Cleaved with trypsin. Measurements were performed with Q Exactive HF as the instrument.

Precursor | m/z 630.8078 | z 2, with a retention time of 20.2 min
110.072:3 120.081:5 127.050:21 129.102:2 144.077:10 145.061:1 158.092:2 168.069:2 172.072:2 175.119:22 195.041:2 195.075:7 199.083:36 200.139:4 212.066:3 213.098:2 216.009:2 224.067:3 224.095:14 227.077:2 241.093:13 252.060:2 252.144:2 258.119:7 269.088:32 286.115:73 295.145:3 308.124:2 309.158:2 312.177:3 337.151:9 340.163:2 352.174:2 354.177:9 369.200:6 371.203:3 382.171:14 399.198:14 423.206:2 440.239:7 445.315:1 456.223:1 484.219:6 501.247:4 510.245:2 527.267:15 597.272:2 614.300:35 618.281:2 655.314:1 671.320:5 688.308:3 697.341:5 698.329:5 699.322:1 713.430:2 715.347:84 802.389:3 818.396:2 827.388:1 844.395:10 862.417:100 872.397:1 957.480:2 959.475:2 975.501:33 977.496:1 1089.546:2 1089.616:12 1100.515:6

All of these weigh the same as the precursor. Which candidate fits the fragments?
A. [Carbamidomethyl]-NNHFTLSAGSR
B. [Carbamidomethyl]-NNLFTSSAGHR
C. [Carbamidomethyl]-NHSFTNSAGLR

It's B: [Carbamidomethyl]-NNLFTSSAGHR. Matched b and y fragment ions: 5 for A, 13 for B and 3 for C.

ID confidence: fairly high, 85%
Identified fragments: 110.072 is imm. H, 120.081 is imm. F, 144.077 is a1, 158.092 is y1-NH3, 172.072 is b1, 175.119 is y1, 258.119 is a2, 269.088 is b2-NH3, 286.115 is b2, 312.177 is y2, 352.174 is y3-NH3, 369.200 is y3, 371.203 is a3, 382.171 is b3-NH3, 399.198 is b3, 423.206 is y4-NH3, 440.239 is y4, 510.245 is y5-NH3, 527.267 is y5, 597.272 is y6-NH3, 614.300 is y6, 697.341 is y7-H2O, 715.347 is y7, 862.417 is y8, 975.501 is y9, 1089.546 is y10